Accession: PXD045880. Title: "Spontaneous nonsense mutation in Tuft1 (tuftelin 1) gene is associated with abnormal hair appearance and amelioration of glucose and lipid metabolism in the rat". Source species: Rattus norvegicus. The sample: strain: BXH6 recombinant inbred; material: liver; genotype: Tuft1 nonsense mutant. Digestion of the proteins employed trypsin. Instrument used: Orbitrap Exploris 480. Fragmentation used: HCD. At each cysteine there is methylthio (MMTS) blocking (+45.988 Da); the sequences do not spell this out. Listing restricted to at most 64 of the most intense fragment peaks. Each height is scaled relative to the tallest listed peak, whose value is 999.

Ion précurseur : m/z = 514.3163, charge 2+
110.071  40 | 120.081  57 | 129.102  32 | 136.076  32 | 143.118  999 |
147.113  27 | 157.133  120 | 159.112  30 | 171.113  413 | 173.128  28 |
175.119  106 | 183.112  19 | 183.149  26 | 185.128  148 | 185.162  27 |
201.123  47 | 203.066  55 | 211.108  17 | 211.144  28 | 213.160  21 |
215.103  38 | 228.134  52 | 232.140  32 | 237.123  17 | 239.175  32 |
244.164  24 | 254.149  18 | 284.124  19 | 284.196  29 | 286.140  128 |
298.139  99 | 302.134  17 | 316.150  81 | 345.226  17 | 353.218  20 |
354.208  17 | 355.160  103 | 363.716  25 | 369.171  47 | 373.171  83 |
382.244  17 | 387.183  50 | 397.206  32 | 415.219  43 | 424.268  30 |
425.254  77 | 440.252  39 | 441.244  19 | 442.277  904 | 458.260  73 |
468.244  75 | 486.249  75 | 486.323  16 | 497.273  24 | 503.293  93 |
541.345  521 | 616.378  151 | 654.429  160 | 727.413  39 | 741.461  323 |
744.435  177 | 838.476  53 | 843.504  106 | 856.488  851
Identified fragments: 175.119 is y1+ +R; 503.293 is y4+ +SLQ; 616.378 is y5+ +L; 744.435 is y6+ +Q; 843.504 is y7+ +V; 185.128 is b2+ +AL; 284.196 is b3+ +V; 727.413 is y6-NH3+; 363.716 is y6-H2O++; 157.133 is a2+
Matches:
1. ALVQLSLQR | high, 90%
Modifications: none
Monoisotopic mass: 1026.6186 Da
Bond coverage: 5 of 8
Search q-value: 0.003
Residues whose order the peaks leave open: A1-L2, S6-Q8